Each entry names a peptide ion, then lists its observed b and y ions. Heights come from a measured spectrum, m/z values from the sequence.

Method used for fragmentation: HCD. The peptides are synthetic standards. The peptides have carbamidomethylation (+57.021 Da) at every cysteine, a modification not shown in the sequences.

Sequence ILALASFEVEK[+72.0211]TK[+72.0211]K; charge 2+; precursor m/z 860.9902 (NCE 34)
mz:147.11 int:44 y1
mz:227.18 int:100 b2
mz:298.21 int:69 b3
mz:347.23 int:22 y2
mz:448.28 int:32 y3
mz:777.44 int:31 y5
mz:876.50 int:18 y6
mz:944.55 int:52 b9
mz:1005.55 int:24 y7
mz:1239.65 int:47 y9
mz:1310.68 int:45 y10
mz:1494.81 int:24 y12

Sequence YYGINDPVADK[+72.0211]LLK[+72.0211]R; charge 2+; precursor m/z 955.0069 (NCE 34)
mz:175.12 int:13 y1
mz:327.13 int:26 b2
mz:375.24 int:10 y2
mz:384.16 int:47 b3
mz:488.32 int:12 y3
mz:497.24 int:3 b4
mz:592.36 int:6 y9++
mz:601.40 int:8 y4
mz:726.31 int:2 b6
mz:801.52 int:32 y5
mz:916.55 int:17 y6
mz:987.58 int:30 y7
mz:1086.65 int:9 y8
mz:1183.70 int:100 y9
mz:1298.73 int:15 y10
mz:1412.77 int:29 y11
mz:1525.86 int:2 y12
mz:1582.88 int:8 y13

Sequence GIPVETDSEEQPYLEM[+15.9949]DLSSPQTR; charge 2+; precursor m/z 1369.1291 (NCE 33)
mz:501.28 int:100 y4
mz:588.31 int:63 y5
mz:675.34 int:53 y6
mz:788.43 int:62 y7
mz:903.45 int:48 y8
mz:1179.53 int:27 y10
mz:1552.73 int:67 y13

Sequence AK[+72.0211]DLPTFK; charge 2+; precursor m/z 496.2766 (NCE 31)
mz:147.11 int:49 y1
mz:272.16 int:49 b2
mz:294.18 int:40 y2
mz:387.19 int:41 b3
mz:395.23 int:10 y3
mz:460.76 int:23 y7++
mz:492.28 int:67 y4
mz:500.27 int:11 b4
mz:605.37 int:26 y5
mz:720.39 int:100 y6
mz:920.51 int:7 y7

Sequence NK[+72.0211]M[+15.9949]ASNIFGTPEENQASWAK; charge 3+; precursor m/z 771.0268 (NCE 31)
mz:147.11 int:55 y1
mz:218.15 int:22 y2
mz:315.17 int:45 b2
mz:367.66 int:6 b6++
mz:404.23 int:10 y3
mz:424.20 int:32 b7++
mz:462.20 int:32 b3
mz:491.26 int:17 y4
mz:497.74 int:1 b8++
mz:526.25 int:23 b9++
mz:533.24 int:37 b4
mz:562.30 int:19 y5
mz:576.77 int:6 b10++
mz:580.27 int:75 y10++
mz:620.27 int:16 b5
mz:630.80 int:3 y11++
mz:690.36 int:4 y6
mz:734.31 int:66 b6
mz:804.40 int:13 y7
mz:847.40 int:68 b7
mz:875.39 int:2 b15++
mz:933.44 int:40 y8
mz:954.43 int:1 b17++
mz:994.47 int:11 b8
mz:998.96 int:1 y18++
mz:1047.47 int:1 b18++
mz:1051.49 int:6 b9
mz:1062.49 int:25 y9
mz:1082.98 int:3 b19++
mz:1152.54 int:1 b10
mz:1159.54 int:100 y10
mz:1260.59 int:2 y11
mz:1317.61 int:6 y12
mz:1464.68 int:5 y13

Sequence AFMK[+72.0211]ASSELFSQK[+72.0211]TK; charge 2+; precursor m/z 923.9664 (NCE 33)
mz:147.11 int:25 y1
mz:219.11 int:55 b2
mz:350.15 int:11 b3
mz:448.28 int:37 y3
mz:550.27 int:16 b4
mz:576.34 int:17 y4
mz:663.37 int:71 y5
mz:810.44 int:42 y6
mz:923.52 int:31 y7
mz:1052.56 int:25 y8
mz:1139.59 int:59 y9
mz:1226.63 int:80 y10
mz:1297.66 int:100 y11
mz:1497.78 int:14 y12

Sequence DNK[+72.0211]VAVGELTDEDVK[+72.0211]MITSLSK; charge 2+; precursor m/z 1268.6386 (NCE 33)
mz:147.11 int:2 y1
mz:230.08 int:7 b2
mz:234.14 int:9 y2
mz:347.23 int:2 y3
mz:430.19 int:100 b3
mz:434.26 int:8 y4
mz:529.26 int:15 b4
mz:535.31 int:18 y5
mz:600.30 int:19 b5
mz:648.39 int:10 y6
mz:699.37 int:5 b6
mz:756.39 int:2 b7
mz:779.43 int:13 y7
mz:979.55 int:11 y8
mz:1078.62 int:6 y9
mz:1193.64 int:3 y10
mz:1322.69 int:4 y11
mz:1437.71 int:5 y12
mz:1538.76 int:9 y13
mz:1651.85 int:4 y14
mz:1837.91 int:13 y16

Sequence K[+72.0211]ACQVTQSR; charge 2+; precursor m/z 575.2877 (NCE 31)
mz:175.12 int:100 y1
mz:262.15 int:18 y2
mz:272.16 int:57 b2
mz:390.21 int:6 y3
mz:488.23 int:3 b8++
mz:491.26 int:15 y4
mz:590.33 int:12 y5
mz:718.38 int:17 y6